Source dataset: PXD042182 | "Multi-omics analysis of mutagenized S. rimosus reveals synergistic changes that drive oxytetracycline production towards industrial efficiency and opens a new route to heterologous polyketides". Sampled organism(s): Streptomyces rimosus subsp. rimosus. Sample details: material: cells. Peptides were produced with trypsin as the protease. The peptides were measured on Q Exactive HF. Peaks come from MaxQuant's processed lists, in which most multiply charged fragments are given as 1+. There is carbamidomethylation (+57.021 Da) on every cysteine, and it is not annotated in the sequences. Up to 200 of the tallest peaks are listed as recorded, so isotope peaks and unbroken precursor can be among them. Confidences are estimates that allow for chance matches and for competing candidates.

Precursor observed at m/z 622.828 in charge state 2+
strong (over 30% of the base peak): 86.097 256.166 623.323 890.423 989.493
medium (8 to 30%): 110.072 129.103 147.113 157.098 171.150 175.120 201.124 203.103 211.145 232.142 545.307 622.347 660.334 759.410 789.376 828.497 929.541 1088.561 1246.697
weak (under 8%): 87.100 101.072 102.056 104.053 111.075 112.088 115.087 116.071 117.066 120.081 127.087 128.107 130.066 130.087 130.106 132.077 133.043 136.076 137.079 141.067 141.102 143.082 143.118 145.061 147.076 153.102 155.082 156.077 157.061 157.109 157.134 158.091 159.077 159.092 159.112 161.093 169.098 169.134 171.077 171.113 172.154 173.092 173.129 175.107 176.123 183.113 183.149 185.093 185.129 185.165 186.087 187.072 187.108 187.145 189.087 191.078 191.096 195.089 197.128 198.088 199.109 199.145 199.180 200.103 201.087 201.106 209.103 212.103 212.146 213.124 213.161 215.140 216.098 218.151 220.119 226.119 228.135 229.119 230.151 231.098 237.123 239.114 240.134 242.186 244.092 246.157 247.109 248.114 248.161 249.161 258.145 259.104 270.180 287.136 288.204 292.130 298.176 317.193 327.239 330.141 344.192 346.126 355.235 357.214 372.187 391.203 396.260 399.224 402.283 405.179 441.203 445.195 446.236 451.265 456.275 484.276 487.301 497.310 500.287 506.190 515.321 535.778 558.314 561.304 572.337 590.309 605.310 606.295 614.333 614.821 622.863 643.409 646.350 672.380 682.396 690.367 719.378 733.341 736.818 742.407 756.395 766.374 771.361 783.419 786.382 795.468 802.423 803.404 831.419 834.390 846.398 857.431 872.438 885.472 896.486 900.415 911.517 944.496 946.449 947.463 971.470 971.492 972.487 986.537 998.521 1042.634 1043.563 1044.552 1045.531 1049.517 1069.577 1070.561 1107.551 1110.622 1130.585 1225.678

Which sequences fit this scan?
{"GVVVTEDVEAAR": "very high"}

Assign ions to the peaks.
890.423 [y8] | 256.166 [b3] | 989.493 [y9] | 129.103 [a2] | 157.098 [b2] | 789.376 [y7] | 545.307 [y5] | 660.334 [y6] | 175.120 [y1] | 171.150 [VV-CO internal] | 1088.561 [y10] | 203.103 [TE-CO internal] | 201.124 [VT internal] | 173.129 [VT-CO internal] | 317.193 [y3] | 446.236 [y4] | 199.145 [VV internal] | 102.056 [Imm-E] | 246.157 [y2] | 112.088 [Imm-R-NH3] | 158.091 [y1-NH3] | 346.126 [TED internal] | 327.239 [a4] | 173.092 [EA-CO internal] | 183.113 [VT-H2O internal] | 355.235 [b4] | 231.098 [TE internal] | 115.087 [AA-CO internal] | 201.087 [EA internal] | 445.195 [VTED internal] | 771.361 [y7-H2O] | 535.778 [y10-H2O²⁺] | 176.123 [y1 isotope] | 130.106 [a2 isotope] | 172.154 [VV-CO internal isotope] | 157.109 [y1-H2O] | 229.119 [VE internal] | 143.082 [AA internal]

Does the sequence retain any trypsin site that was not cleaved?
Count: 0.

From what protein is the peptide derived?
Phosphoribosylamine--glycine ligase (purD, A0ABY3Z2V5), residues 152 to 163.

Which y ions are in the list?
y1, y2, y3, y4, y5, y6, y7, y8, y9 and y10.

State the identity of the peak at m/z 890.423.
What appears at m/z 890.423 is y8, namely the last 8 residues (TEDVEAAR), charge 1+.